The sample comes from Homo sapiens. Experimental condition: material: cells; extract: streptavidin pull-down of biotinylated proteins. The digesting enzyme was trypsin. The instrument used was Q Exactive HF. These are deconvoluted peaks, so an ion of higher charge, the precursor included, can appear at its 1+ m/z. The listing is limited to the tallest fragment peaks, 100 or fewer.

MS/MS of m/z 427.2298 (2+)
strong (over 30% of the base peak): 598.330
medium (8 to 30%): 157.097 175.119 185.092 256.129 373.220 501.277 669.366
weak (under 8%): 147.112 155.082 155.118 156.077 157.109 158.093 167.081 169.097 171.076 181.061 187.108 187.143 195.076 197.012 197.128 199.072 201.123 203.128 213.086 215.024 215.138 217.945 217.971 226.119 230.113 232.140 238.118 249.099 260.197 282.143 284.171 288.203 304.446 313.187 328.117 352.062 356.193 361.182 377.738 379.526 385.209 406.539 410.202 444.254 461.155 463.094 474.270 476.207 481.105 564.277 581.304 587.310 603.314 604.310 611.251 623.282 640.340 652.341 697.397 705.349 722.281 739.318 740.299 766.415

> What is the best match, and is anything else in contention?
SPAPGAPTR
How sure: 99%
Could also be: nothing close

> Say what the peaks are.
598.330 is y6+ | 185.092 is b2+ | 669.366 is y7+ | 501.277 is y5+ | 157.097 is a2+ | 175.119 is y1+ | 256.129 is b3+ | 373.220 is y3+ | 238.118 is b3-H2O+ | 169.097 is internal PA | 356.193 is y3-NH3+ | 226.119 is internal APG | 158.093 is y1-NH3+ | 581.304 is y6-NH3+ | 155.082 is internal PG | 444.254 is y4+ | 652.341 is y7-NH3+ | 157.109 is y1-H2O+ | 167.081 is b2-H2O+ | 766.415 is y8+ | 410.202 is b5+